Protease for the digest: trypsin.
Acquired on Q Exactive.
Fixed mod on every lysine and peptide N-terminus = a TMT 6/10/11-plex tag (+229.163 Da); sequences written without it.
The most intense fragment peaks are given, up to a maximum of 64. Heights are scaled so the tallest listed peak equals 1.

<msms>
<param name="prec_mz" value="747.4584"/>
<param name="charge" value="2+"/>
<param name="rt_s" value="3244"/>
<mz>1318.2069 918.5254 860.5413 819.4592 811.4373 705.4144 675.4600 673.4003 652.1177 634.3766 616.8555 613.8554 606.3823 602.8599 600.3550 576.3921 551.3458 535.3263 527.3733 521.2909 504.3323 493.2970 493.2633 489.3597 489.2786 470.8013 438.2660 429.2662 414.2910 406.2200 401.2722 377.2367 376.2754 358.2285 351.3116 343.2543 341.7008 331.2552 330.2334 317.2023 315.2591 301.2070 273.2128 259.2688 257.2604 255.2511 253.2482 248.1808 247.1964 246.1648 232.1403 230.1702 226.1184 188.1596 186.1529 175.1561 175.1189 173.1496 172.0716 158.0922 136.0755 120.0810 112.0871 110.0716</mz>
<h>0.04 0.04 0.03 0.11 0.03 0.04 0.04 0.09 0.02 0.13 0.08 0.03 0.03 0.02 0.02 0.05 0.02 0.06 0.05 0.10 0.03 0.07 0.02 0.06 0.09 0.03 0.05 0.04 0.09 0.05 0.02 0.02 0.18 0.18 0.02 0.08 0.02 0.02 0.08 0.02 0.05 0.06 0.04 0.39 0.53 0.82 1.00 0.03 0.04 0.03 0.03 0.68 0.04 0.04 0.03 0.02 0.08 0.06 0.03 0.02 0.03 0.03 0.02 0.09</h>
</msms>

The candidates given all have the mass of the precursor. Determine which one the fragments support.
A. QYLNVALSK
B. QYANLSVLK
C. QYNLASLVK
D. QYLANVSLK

(D)
How many b and y ions match? 7 for A, 6 for B, 5 for C and 11 for D.

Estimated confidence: firm, 99%
Identified fragments: 136.08: imm(Y), 230.17: whole tag, 330.23: a1, 358.23: b1, 376.28: y1, 489.36: y2, 493.30: a2, 521.29: b2, 576.39: y3, 606.38: a3, 634.38: b3, 675.46: y4, 705.41: b4, 819.46: b5, 860.54: y6, 918.53: b6